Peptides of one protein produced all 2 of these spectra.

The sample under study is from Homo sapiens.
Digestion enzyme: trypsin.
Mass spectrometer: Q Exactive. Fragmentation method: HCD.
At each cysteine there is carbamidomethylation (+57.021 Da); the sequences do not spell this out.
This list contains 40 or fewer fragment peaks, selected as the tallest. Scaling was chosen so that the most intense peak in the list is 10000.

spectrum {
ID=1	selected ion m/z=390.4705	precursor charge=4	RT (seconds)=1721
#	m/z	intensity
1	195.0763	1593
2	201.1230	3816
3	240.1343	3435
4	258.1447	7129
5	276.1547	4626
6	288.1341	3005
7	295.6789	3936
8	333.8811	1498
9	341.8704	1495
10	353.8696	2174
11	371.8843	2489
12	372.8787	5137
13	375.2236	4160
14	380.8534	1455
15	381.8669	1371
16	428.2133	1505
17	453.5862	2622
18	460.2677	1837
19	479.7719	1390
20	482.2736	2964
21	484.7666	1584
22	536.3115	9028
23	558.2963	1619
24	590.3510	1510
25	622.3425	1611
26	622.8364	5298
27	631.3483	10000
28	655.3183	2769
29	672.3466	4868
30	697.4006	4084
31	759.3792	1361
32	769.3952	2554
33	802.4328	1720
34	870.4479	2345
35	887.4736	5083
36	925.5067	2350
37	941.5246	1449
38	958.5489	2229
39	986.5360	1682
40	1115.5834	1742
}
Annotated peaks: 201.1230 -> b2, 258.1447 -> y2-18, 276.1547 -> y2, 288.1341 -> internal PW(kyn), 295.6789 -> y5^2, 375.2236 -> y3, 428.2133 -> internal PDSK, 453.5862 -> y11^3, 460.2677 -> internal W(kyn)IR, 479.7719 -> y8^2, 482.2736 -> internal IRPD, 536.3115 -> y9^2, 590.3510 -> y5, 622.3425 -> y10-18^2, 622.8364 -> y10-17^2, 631.3483 -> y10^2, 769.3952 -> internal PW(kyn)IRPD, 802.4328 -> y7
Best hit: LSPW(kyn)IRPDSKVEK - very likely, 90%

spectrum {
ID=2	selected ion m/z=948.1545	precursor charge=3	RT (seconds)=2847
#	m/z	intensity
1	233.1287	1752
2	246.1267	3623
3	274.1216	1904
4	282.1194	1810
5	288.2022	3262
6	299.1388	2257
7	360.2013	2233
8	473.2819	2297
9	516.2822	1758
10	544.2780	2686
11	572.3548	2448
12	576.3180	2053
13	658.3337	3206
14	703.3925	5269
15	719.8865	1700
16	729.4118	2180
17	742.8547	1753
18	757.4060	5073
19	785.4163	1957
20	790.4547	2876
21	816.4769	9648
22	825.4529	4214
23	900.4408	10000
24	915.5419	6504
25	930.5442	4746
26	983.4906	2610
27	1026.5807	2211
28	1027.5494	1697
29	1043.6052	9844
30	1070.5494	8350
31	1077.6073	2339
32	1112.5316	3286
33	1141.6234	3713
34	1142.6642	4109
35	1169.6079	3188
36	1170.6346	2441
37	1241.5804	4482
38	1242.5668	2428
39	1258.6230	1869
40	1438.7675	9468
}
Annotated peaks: 246.1267 -> a2, 274.1216 -> b2, 360.2013 -> y4, 473.2819 -> y5, 572.3548 -> y6, 658.3337 -> b5, 703.3925 -> y7, 729.4118 -> a6, 742.8547 -> b12^2, 757.4060 -> b6, 816.4769 -> y8, 900.4408 -> b15^2, 915.5419 -> y9, 983.4906 -> b8, 1026.5807 -> y10-17, 1043.6052 -> y10, 1070.5494 -> b18^2, 1112.5316 -> b9, 1142.6642 -> y11, 1241.5804 -> b10
Best hit: CLLDRVPEEEKDTN(deam)VQVLMVLGAGR - very likely, 90% / CLLDRVPEEEKDTNVQVLMVLGAGR with an M+1 precursor - long shot, 5%

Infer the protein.
Protein arginine N-methyltransferase 5 (PRMT5, O14744).

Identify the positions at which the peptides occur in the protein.
LSPWIRPDSKVEK (86-98), CLLDRVPEEEKDTNVQVLMVLGAGR (344-368).

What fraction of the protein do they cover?
38 out of 637 residues (6%).